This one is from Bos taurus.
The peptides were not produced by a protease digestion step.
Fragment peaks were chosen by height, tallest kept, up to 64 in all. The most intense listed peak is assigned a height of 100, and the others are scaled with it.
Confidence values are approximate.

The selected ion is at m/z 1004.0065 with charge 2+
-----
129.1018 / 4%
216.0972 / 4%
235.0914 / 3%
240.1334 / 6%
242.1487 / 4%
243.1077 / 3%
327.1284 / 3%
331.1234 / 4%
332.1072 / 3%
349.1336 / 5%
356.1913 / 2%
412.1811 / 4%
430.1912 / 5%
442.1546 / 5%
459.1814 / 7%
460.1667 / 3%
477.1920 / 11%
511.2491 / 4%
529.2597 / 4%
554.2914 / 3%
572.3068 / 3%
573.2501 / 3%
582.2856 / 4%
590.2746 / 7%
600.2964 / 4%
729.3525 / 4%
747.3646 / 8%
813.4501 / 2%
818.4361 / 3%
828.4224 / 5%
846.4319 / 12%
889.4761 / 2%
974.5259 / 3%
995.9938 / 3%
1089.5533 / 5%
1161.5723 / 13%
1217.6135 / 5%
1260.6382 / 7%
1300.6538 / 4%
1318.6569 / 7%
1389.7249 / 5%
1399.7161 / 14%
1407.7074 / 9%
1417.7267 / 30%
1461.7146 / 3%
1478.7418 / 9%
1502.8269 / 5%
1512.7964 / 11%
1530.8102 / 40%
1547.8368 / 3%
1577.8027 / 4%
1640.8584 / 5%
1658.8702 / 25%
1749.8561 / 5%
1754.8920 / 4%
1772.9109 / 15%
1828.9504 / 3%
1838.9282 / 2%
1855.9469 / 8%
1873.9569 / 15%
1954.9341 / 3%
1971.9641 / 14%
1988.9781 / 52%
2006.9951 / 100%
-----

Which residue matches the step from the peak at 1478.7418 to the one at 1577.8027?
The observed gap, 99.0609, agrees with the residue mass of valine (V), 99.0684.

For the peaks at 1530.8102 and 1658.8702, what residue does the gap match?
The residue mass of glutamine (Q) is 128.0586, which matches the gap of 128.0600.

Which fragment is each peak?
* 235.0914 = y2 +TD
* 349.1336 = y3 +N
* 477.1920 = y4 +Q
* 590.2746 = y5 +I
* 1161.5723 = y10
* 1260.6382 = y11 +V
* 1407.7074 = y12 +F
* 1478.7418 = y13 +A
* 1577.8027 = y14 +V
* 1749.8561 = y16 +GD
* 430.1912 = b4
* 529.2597 = b5 +V
* 600.2964 = b6 +A
* 747.3646 = b7 +F
* 846.4319 = b8 +V
* 974.5259 = b9 +K
* 1089.5533 = b10 +D
* 1217.6135 = b11 +Q
* 1318.6569 = b12 +T
* 1417.7267 = b13 +V
* 1530.8102 = b14 +I
* 1658.8702 = b15 +Q
* 1772.9109 = b16 +N
* 1873.9569 = b17 +T
* 331.1234 = y3-H2O
* 332.1072 = y3-NH3
* 459.1814 = y4-H2O
* 460.1667 = y4-NH3
* 573.2501 = y5-NH3
* 1461.7146 = y13-NH3
* 240.1334 = b2-H2O
* 412.1811 = b4-H2O
* 511.2491 = b5-H2O
* 582.2856 = b6-H2O
* 729.3525 = b7-H2O
* 828.4224 = b8-H2O
* 1300.6538 = b12-H2O
* 1399.7161 = b13-H2O
* 1512.7964 = b14-H2O
* 1640.8584 = b15-H2O
* 1754.8920 = b16-H2O
* 1855.9469 = b17-H2O
* 818.4361 = a8
* 1389.7249 = a13
* 2006.9951 = p
* 216.0972 = int NT
* 242.1487 = int IQ
* 243.1077 = int QN
* 356.1913 = int IQN

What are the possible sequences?
EKGDVAFVKDQTVIQNTD
Confidence: 0.99
Alternative assignments: none

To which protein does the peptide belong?
Serotransferrin (TF, Q29443), residues 552 to 569.

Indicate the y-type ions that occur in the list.
y2, y3, y4, y5, y10, y11, y12, y13, y14 and y16.

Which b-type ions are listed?
b4, b5, b6, b7, b8, b9, b10, b11, b12, b13, b14, b15, b16 and b17.

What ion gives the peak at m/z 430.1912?
m/z 430.1912 is b4: the first 4 residues (EKGD), charge 1+.